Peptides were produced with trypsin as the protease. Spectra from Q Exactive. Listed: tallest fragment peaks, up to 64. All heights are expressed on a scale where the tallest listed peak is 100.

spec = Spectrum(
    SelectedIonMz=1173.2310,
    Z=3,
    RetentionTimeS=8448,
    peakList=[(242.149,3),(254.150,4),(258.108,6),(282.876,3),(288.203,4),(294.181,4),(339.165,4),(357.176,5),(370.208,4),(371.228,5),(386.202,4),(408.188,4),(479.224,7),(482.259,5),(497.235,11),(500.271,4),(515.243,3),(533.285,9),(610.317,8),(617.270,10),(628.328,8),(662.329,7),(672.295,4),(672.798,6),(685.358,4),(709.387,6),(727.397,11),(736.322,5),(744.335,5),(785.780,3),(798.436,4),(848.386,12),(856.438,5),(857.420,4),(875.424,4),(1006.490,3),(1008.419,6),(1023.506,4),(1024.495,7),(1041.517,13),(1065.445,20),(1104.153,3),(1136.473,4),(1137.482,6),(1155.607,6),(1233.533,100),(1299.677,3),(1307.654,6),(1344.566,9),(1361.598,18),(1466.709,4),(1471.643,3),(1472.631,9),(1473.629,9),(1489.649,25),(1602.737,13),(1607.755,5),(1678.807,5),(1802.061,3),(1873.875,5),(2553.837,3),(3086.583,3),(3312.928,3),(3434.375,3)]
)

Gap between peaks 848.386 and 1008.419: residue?
Observed 160.033, residue mass 160.031, matched to cysteine (C) with carbamidomethylation.

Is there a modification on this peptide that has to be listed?
Yes (carbamidomethylation on C26 and deamidation on Q29).

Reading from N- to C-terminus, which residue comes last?
Residue: arginine (R).

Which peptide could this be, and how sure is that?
{"EQVSALVENAISGQSMGTLIQQPAGC(cam)GEQ(deam)NMIR": "highly likely", "EQVSALVENAISGQSMGTLIQQPAGC(cam)GEQN(deam)MIR": "less likely"}

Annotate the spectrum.
y2	288.203
y4	533.285
y5	662.329
y7	848.386
y8	1008.419
y9	1065.445
y10	1136.473
y11	1233.533
y11^2+	617.270
y12	1361.598
y13	1489.649
y14	1602.737
y17	1873.875
b2	258.108
b3	357.176
b5	515.243
b6	628.328
b7	727.397
b8	856.438
b10	1041.517
y12-NH3	1344.566
y12-H2O^2+	672.295
y13-H2O	1471.643
y13-NH3	1472.631
y13-H2O^2+	736.322
b3-H2O	339.165
b5-H2O	497.235
b6-H2O	610.317
b7-H2O	709.387
b10-H2O	1023.506
b10-NH3	1024.495
internal IQ	242.149
internal IQQ	370.208
internal VSAL	371.228
internal QVSA	386.202
y12-H2O^2+ isotope	672.798
y10 isotope	1137.482
y13-NH3 isotope	1473.629

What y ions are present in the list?
y2, y4, y5, y7, y8, y9, y10, y11, y12, y13, y14 and y17.